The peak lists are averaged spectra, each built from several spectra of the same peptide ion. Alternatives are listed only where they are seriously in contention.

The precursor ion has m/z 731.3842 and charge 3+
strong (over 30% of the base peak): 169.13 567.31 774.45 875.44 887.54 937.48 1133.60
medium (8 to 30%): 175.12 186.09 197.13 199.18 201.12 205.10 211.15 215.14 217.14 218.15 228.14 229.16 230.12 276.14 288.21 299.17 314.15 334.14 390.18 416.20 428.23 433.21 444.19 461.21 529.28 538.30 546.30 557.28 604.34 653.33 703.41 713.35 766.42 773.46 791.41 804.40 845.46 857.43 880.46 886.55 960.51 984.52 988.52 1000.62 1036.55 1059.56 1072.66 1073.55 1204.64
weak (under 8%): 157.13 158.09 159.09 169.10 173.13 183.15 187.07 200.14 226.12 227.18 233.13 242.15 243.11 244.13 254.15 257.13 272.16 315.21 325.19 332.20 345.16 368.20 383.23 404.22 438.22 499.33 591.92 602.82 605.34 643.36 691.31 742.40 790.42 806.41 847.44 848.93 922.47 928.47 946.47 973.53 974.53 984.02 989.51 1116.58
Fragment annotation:
y1-NH3: 158.09
y1: 175.12
int. PVG: 254.15
int. SLA: 272.16
y2: 288.21
int. APVG: 325.19
int. PVGN: 368.20
b8^2: 438.22
y4: 538.30
y10^2: 567.31
y11^2: 602.82
y5: 653.33
b6: 691.31
y6: 766.42
b7: 804.40
a8: 847.44
b8-H2O: 857.43
b8: 875.44
y7: 880.46
y8: 937.48
b9: 988.52
b9+i: 989.51
y9: 1036.55
b10: 1059.56
y10-NH3: 1116.58
y10: 1133.60
y11: 1204.64
Sequence: TDKMQSLALAPVGNLDSYIR
Probability correct: 0.99
Modified residues: none; Formula: C95H158N26O31S; Protein match: RNA polymerase sigma factor RpoH (rpoH, P0AGB3); Position in protein: 2-21; Protein's organism: Escherichia coli; Order taken from the database: T1-S6, S17-Y18

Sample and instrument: Sample from Escherichia coli. Fragmentation was carried out by HCD.